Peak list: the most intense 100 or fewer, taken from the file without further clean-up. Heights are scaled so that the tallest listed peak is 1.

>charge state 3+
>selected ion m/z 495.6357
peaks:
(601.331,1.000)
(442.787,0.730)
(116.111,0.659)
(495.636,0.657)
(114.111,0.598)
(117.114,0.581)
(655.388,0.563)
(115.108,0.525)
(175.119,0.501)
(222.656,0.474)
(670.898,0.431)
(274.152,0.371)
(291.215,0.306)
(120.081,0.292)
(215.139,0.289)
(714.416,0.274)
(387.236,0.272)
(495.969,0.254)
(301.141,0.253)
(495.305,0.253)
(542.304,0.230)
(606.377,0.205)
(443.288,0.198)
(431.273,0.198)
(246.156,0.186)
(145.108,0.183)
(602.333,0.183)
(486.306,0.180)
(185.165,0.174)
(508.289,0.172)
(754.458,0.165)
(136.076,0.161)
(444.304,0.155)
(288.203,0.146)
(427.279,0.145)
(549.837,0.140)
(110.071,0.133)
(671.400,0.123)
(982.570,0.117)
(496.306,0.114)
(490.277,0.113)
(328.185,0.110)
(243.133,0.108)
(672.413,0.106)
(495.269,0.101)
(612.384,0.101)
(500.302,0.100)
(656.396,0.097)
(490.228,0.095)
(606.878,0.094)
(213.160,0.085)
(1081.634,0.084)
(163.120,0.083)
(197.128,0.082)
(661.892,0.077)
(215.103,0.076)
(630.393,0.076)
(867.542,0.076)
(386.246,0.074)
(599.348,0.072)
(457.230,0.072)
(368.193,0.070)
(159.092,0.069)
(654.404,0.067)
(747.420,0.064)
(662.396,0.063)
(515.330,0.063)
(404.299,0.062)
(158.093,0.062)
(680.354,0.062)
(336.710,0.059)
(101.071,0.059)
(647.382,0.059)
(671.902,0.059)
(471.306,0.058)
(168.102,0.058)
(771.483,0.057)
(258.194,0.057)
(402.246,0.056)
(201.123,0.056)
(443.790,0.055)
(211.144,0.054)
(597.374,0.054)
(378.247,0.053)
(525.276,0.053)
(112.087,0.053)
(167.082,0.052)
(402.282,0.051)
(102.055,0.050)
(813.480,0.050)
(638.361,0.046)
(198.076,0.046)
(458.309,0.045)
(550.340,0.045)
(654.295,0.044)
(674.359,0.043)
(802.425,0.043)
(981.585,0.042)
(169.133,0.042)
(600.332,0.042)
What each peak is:
175.119 → y1
288.203 → y2
444.304 → y3
222.656 → y3 2+
672.413 → y5
336.710 → y5 2+
771.483 → y6
386.246 → y6 2+
442.787 → y7 2+
500.302 → y8 2+
549.837 → y9 2+
606.377 → y10 2+
274.152 → b1
387.236 → b2
486.306 → b3
601.331 → b4
714.416 → b5
813.480 → b6
599.348 → b9 2+
158.093 → y1-NH3
427.279 → y3-NH3
542.304 → y4-NH3
654.404 → y5-H2O
655.388 → y5-NH3
754.458 → y6-NH3
867.542 → y7-NH3
981.585 → y8-H2O
982.570 → y8-NH3
1081.634 → y9-NH3
597.374 → y10-H2O 2+
647.382 → b10-NH3 2+
246.156 → a1
458.309 → a3
495.636 → precursor 3+
185.165 → internal-IV-CO
213.160 → internal-IV
215.103 → internal-VD
328.185 → internal-IVD
102.055 → imm(E)
112.087 → imm(R-NH3)
145.108 → tag ion
114.111 → tag reporter
115.108 → tag reporter
116.111 → tag reporter
117.114 → tag reporter
443.288 → y7 2+ 13C
443.790 → y7 2+ 13C2
495.969 → precursor 3+ 13C
496.306 → precursor 3+ 13C2
550.340 → y9 2+ 13C
602.333 → b4 13C
606.878 → y10 2+ 13C
656.396 → y5-NH3 13C
Proposed sequence: [+144.1021]-EIVDLVLDRIR
Confidence: 99%
Other possibilities: none found
Monoisotopic mass: 1483.8844 Da
Bond coverage: 9 of 10
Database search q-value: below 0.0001
Source protein: Tubulin alpha-3 chain (Tuba3a, P05214)
Species: Mus musculus
Measured neutral mass: 1483.885 Da
Order not fixed by the main ion series: L7-D8

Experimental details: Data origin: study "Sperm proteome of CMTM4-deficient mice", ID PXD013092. Source species: Mus musculus. Experimental condition: material: sperm; itraq mix: Cmtm4 knockout and wild type. The peptides result from digestion with trypsin. Tandem mass spectra were obtained on Q Exactive.